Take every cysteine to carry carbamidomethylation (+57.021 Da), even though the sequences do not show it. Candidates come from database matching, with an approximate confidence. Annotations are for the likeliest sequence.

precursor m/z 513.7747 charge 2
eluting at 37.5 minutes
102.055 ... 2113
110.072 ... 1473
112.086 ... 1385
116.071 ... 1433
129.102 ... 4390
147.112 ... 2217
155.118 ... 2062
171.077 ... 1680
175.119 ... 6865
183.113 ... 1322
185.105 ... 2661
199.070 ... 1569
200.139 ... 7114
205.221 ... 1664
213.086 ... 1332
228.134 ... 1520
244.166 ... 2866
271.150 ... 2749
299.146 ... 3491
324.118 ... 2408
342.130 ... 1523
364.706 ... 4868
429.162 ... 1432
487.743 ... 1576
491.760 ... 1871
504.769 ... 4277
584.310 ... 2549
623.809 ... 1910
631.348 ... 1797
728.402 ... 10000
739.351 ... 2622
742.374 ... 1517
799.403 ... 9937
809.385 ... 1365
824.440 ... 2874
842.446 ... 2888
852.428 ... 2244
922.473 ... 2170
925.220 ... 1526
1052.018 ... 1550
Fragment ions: 175.119 (y1 +R), 631.348 (y5), 728.402 (y6 +P), 364.706 (y6(2+)), 842.446 (y7 +N), 185.105 (b1 +[Formyl]-R), 299.146 (b2 +N), 739.351 (b6), 852.428 (b7 +L), 824.440 (y7-H2O), 271.150 (a2), 504.769 (precursor-H2O(2+)), 200.139 (int. NL-CO), 228.134 (int. NL), 112.086 (immonium R-NH3)
Best hit: [Formyl]-RNPQTNLR
Reliability: moderate, 80%

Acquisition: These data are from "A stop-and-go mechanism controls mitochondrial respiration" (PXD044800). Organism(s): Saccharomyces cerevisiae. Sample conditions: material: mitochondria. Protein digestion was performed with trypsin. Data were collected on Orbitrap Exploris 480.